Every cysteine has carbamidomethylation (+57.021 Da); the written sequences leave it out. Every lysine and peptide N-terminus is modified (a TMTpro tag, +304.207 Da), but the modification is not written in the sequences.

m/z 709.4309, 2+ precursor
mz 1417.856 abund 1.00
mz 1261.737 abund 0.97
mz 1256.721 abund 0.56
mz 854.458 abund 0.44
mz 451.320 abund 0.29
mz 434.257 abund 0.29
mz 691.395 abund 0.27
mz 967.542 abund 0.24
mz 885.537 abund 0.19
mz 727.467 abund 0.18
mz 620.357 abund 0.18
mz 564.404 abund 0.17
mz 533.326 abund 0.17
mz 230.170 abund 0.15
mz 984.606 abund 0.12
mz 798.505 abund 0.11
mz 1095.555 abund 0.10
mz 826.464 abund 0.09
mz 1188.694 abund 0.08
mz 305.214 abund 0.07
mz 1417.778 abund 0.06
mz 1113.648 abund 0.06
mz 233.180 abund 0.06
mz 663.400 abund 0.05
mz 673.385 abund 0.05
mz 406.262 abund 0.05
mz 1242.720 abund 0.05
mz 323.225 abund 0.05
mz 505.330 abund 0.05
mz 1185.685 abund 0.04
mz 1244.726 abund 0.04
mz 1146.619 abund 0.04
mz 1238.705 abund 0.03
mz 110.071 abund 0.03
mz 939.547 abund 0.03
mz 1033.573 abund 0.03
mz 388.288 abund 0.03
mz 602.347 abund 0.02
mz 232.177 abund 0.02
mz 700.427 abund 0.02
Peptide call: EVSAYIK
Confidence: 99%
Runners-up: none close
Mods: only the fixed ones | Mass error: -0.1 ppm | Matched intensity: 63% | Cleavages seen: 6 of 6 | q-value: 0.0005 | Precursor neutral mass: 1416.847 Da | Residues whose order the peaks leave open: none
Labelled peaks: 1417.856 (precursor) | 854.458 (b5) | 451.320 (y1) | 434.257 (b1) | 691.395 (b4) | 967.542 (b6) | 885.537 (y5) | 727.467 (y3) | 620.357 (b3) | 564.404 (y2) | 533.326 (b2) | 984.606 (y6) | 798.505 (y4) | 826.464 (a5) | 305.214 (intact tag) | 663.400 (a4) | 673.385 (b4-H2O) | 406.262 (a1) | 505.330 (a2) | 939.547 (a6) | 602.347 (b3-H2O) | 700.427 (precursor-H2O++)

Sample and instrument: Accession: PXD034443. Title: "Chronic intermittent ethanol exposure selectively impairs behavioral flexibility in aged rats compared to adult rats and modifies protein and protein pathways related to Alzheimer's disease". Biological source: Rattus norvegicus. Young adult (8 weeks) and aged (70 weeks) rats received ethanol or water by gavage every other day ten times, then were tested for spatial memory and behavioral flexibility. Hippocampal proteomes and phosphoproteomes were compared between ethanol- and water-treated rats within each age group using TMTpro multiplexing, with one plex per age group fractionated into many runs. Recorded for this sample: material: hippocampus; time: young adult (8 weeks old at start); tmt mix: ethanol gavage and water gavage rats; fraction: 5. The sample was digested using trypsin. MS/MS acquired on Q Exactive HF.